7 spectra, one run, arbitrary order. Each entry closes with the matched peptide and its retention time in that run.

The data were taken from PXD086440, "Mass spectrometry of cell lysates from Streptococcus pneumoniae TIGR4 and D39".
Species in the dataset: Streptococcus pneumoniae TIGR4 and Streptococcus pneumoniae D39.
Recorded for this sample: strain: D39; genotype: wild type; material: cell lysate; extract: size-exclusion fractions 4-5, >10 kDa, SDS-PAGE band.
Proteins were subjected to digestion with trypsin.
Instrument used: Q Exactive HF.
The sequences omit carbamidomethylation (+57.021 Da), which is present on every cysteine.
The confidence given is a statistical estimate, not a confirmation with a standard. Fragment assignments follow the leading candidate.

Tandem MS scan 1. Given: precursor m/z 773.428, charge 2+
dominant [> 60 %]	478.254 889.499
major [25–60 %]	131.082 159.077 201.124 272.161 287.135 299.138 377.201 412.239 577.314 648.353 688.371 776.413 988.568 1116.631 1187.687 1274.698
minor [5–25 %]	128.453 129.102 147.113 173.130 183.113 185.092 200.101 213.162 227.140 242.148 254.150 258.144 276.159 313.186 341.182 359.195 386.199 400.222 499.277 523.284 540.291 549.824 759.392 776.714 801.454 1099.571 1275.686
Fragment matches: 147.11 = y1; 276.16 = y2; 377.20 = y3; 478.25 = y4; 577.31 = y5; 648.35 = y6; 776.41 = y7; 889.50 = y8; 988.57 = y9; 1116.63 = y10; 1187.69 = y11; 1274.70 = y12; 159.08 = b2; 272.16 = b3; 359.20 = b4; 129.10 = y1-18; 258.14 = y2-18; 759.39 = y7-17; 254.15 = b3-18; 341.18 = b4-18; 131.08 = a2; 173.13 = int IS-28; 183.11 = int IS-18; 201.12 = int IS; 213.16 = int VL; 242.15 = int LQ; 287.14 = int SAQ; 313.19 = int LQA; 400.22 = int ISAQ
Peptide matches:
  SAISAQVLQAVTTEK | 0.99
tR = 69.7 min

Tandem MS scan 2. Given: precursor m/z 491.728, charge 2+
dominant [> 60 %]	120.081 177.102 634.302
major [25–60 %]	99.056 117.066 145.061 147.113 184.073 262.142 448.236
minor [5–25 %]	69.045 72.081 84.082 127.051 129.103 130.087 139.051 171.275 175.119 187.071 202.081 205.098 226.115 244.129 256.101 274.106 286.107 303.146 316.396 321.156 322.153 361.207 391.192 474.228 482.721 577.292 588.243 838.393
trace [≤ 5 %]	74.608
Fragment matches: 147.11 = y1; 262.14 = y2; 361.21 = y3; 448.24 = y4; 577.29 = y5; 634.30 = y6; 391.19 = y7^2; 838.39 = y8; 145.06 = b2; 202.08 = b3; 129.10 = y1-18; 130.09 = y1-17; 244.13 = y2-18; 127.05 = b2-18; 184.07 = b3-18; 117.07 = a2; 482.72 = prec-18^2; 177.10 = int GF-28; 187.07 = int GE; 205.10 = int GF; 72.08 = Imm-V; 84.08 = Imm-K-17; 120.08 = Imm-F
Peptide matches:
  GSGFGESVDK | 0.99
tR = 35.5 min

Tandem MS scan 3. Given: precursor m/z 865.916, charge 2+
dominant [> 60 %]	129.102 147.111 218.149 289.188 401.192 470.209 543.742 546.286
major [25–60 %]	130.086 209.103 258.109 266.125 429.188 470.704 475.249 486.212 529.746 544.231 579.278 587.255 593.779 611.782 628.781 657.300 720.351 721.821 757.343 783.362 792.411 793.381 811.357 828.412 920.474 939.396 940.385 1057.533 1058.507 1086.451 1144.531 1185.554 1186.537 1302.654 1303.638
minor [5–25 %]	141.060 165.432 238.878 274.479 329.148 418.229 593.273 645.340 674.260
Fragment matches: 147.11 = y1; 218.15 = y2; 289.19 = y3; 418.23 = y4; 475.25 = y5; 546.29 = y6; 792.41 = y8; 920.47 = y9; 1057.53 = y10; 1302.65 = y13; 720.35 = y14^2; 429.19 = b4; 486.21 = b5; 587.26 = b6; 811.36 = b8; 939.40 = b9; 470.21 = b9^2; 543.74 = b10^2; 1185.55 = b11; 593.27 = b11^2; 657.30 = b13^2; 721.82 = b14^2; 757.34 = b15^2; 129.10 = y1-18; 130.09 = y1-17; 401.19 = a4; 209.10 = int AH; 258.11 = int AGE; 266.13 = int HQ; 593.78 = b11^2+i
Peptide matches:
  YGAHGTSHQFVAGEAAK | 0.99
tR = 42.0 min

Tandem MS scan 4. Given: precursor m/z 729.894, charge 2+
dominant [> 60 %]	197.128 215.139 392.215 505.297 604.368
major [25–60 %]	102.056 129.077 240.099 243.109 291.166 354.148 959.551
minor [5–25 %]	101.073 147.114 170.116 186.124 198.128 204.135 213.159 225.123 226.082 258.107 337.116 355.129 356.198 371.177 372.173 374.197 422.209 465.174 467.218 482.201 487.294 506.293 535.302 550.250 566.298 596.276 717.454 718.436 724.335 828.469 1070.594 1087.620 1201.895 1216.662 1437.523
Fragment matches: 147.11 = y1; 204.14 = y2; 291.17 = y3; 392.22 = y4; 505.30 = y5; 604.37 = y6; 717.45 = y7; 959.55 = y9; 1087.62 = y10; 1216.66 = y11; 372.17 = b3; 186.12 = y2-18; 374.20 = y4-18; 487.29 = y5-18; 828.47 = y8-17; 1070.59 = y10-17; 535.30 = y10-18^2; 225.12 = b2-18; 596.28 = b5-18; 724.34 = b6-18; 102.06 = a1; 215.14 = a2; 213.16 = int IV; 240.10 = int EQ-18; 243.11 = int QN; 258.11 = int EQ
Peptide matches:
  EIEQNQIVLTSGK | 0.99
tR = 53.5 min

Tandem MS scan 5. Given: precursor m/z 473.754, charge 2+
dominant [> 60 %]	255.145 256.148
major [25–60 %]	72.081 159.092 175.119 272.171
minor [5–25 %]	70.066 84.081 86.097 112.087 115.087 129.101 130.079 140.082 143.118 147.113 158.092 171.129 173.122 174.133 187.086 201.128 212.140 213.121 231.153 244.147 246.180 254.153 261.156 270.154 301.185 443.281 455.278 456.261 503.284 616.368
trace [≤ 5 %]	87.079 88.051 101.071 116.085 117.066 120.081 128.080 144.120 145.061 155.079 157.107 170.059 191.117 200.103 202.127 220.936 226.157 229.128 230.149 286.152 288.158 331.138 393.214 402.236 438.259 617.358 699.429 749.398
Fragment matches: 147.11 = y1; 301.19 = y3; 402.24 = y4; 503.28 = y5; 616.37 = y6; 145.06 = b2; 331.14 = b3; 129.10 = y1-18; 226.16 = y2-18; 393.21 = y7-17^2; 117.07 = a2; 70.07 = Imm-P; 84.08 = Imm-K-17; 86.10 = Imm-L/I; 159.09 = Imm-W
Peptide matches:
  SGWITTGPK | 0.99
tR = 49.2 min

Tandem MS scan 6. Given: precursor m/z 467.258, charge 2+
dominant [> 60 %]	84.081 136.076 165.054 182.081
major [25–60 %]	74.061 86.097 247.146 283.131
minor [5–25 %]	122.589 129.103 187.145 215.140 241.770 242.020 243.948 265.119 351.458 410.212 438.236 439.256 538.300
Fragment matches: 182.08 = y1; 283.13 = y2; 538.30 = b4; 265.12 = y2-18; 187.15 = int LT-28; 215.14 = int LT; 247.15 = int FV; 74.06 = Imm-T; 84.08 = Imm-K-17; 86.10 = Imm-L/I; 136.08 = Imm-Y
Peptide matches:
  KYFVLTY | 0.98
tR = 67.9 min

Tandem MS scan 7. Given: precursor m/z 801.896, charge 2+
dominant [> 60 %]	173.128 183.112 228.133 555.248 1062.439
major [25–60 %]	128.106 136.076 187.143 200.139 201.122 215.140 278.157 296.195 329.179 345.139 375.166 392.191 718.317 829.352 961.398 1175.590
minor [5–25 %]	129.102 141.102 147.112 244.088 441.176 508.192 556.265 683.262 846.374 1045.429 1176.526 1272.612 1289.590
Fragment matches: 147.11 = y1; 278.16 = y2; 392.19 = y3; 555.25 = y4; 718.32 = y5; 846.37 = y6; 961.40 = y7; 1062.44 = y8; 1289.59 = y10; 201.12 = b2; 129.10 = y1-18; 375.17 = y3-17; 829.35 = y6-17; 1045.43 = y8-17; 183.11 = b2-18; 296.20 = b3-18; 173.13 = a2; 200.14 = int LN-28; 228.13 = int LN; 329.18 = int TLN; 345.14 = int TDQ; 441.18 = int YYN; 136.08 = Imm-Y
Peptide matches:
  VTLNLTDQYYNMK | 0.99
tR = 66.9 min